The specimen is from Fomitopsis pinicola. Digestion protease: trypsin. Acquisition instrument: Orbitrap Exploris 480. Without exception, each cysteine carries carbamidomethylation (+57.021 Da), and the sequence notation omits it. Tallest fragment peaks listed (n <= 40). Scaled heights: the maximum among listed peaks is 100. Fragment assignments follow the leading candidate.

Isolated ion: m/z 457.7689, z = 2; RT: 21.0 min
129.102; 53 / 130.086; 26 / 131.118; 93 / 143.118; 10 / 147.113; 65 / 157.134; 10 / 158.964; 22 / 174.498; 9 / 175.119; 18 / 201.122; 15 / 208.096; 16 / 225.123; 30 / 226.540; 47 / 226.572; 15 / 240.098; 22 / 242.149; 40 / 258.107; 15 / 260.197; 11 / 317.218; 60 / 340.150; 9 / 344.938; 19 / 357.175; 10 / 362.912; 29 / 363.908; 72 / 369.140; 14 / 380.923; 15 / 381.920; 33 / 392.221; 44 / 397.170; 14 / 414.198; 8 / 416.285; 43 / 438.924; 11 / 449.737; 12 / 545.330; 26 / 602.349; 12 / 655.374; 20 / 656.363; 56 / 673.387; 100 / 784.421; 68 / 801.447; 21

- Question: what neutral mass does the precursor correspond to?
  That works out to 913.523 Da: (m/z − 1.00728) × 2.

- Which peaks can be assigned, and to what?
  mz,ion
673.387,y6
784.421,y7-NH3
147.113,y1
317.218,y3
656.363,y6-NH3
129.102,y1-H2O
392.221,y7-H2O²⁺
416.285,y4
242.149,b2
225.123,b2-NH3
545.330,y5
130.086,y1-NH3
240.098,int. QE-H2O
801.447,y7
655.374,y6-H2O
258.107,int. QE
260.197,y2
357.175,int. QEV
414.198,int. QEVG

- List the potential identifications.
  {"LQQEVGIK": "high"}

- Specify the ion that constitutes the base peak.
  Identity of m/z 673.387: y6 - the last 6 residues (QEVGIK), charge 1+.